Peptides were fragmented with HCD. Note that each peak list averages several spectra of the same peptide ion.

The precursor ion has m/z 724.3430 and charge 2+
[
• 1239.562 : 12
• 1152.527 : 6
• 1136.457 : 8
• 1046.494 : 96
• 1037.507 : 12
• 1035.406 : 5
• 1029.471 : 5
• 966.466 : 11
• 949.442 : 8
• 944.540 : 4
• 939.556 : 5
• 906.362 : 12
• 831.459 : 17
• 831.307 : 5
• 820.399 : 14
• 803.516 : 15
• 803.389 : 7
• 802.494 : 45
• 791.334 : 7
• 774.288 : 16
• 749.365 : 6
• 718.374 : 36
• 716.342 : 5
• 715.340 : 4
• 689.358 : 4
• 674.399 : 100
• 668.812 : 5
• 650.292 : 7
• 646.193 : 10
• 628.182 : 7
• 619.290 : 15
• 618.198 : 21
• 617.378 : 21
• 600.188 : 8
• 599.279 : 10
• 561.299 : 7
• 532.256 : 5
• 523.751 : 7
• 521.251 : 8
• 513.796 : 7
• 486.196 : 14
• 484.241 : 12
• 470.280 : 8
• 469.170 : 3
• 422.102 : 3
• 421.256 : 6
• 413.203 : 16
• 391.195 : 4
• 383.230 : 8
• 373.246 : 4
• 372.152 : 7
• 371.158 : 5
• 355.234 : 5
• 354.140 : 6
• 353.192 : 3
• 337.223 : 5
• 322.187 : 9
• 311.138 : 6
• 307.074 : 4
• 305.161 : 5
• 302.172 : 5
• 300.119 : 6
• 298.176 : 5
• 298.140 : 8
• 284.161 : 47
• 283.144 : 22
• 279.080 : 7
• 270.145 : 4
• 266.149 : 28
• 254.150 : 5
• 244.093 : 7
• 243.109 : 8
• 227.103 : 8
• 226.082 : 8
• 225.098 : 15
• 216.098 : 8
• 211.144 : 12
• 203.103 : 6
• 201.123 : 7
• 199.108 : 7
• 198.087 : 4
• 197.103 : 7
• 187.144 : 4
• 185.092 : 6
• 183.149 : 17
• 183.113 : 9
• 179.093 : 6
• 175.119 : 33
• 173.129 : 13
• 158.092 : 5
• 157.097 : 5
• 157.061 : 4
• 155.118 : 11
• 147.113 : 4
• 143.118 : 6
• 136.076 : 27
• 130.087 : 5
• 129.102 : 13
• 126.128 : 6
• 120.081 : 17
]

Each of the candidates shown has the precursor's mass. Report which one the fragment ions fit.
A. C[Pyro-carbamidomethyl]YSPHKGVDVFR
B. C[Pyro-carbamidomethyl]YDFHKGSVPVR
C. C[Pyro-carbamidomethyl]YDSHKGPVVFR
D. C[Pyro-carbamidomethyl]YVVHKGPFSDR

C

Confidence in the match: almost certain
Peaks accounted for:
| m/z | ion |
|---|---|
| 120.081 | Imm-F |
| 136.076 | Imm-Y |
| 158.092 | y1-NH3 |
| 175.119 | y1 |
| 254.150 | internal GPV |
| 279.080 | a2 |
| 305.161 | y2-NH3 |
| 307.074 | b2 |
| 322.187 | y2 |
| 353.192 | internal SHK |
| 421.256 | y3 |
| 422.102 | b3 |
| 470.280 | y8++ |
| 513.796 | y9++ |
| 617.378 | y5 |
| 618.198 | a5 |
| 628.182 | b5-H2O |
| 646.193 | b5 |
| 674.399 | y6 |
| 715.340 | prec-H2O++ |
| 774.288 | b6 |
| 802.494 | y7 |
| 831.307 | b7 |
| 939.556 | y8 |